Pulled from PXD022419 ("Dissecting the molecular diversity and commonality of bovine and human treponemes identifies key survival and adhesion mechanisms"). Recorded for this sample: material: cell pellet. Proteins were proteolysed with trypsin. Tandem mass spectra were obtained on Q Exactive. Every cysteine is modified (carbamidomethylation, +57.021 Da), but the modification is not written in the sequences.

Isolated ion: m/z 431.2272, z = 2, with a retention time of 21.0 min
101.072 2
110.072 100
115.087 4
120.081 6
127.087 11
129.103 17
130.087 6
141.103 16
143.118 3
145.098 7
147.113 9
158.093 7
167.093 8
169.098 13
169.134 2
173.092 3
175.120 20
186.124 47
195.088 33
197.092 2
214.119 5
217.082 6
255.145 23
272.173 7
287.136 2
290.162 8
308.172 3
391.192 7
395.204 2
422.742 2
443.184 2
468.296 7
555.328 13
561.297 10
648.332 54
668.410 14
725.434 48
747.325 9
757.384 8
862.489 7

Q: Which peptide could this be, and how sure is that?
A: NVSGLSER - high, 99%

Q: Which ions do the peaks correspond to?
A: 158.093 y1-NH3 | 175.120 y1 | 186.124 a2 | 197.092 b2-NH3 | 214.119 b2 | 287.136 y2-NH3 | 391.192 y3 | 561.297 y5 | 648.332 y6
Probable co-eluting peptide: HGISPVPR [z=2] - 195.088 b2 | 272.173 y2 | 308.172 b3 | 395.204 b4 | 468.296 y4 | 555.328 y5 | 668.410 y6 | 725.434 y7